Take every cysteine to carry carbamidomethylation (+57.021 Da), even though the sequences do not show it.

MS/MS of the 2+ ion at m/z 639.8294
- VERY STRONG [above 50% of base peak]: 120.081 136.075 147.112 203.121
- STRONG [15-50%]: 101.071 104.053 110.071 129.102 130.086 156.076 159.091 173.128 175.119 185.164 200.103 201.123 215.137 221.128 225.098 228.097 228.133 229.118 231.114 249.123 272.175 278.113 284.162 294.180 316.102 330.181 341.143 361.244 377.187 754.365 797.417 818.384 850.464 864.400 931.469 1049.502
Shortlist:
  FTVIDEQGEIK (0.90)
Molecular formula: C57H91N13O20 | Bond coverage: 4 of 10 | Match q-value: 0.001 | Observed mass: 1277.644 Da | Order not fixed by the main ion series: F1-T2, D5-I10
Peak identities: imm Q = 101.07, imm F = 120.08, y_1-H2O = 129.10, y_1-NH3 = 130.09, y_1 = 147.11, a_2 = 221.13, b_2-H2O = 231.11, b_2 = 249.12, b_3-H2O = 330.18, y_7 = 818.38, y_8 = 931.47

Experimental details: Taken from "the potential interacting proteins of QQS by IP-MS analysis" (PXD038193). Sample source (organism): Arabidopsis thaliana. The sample: material: anthers; time: flower stage 12-15; genotype: wild type; extract: anti-FLAG immunoprecipitation. Protein cleavage by trypsin. The mass spectrometer used was LTQ, with HCD as the fragmentation method.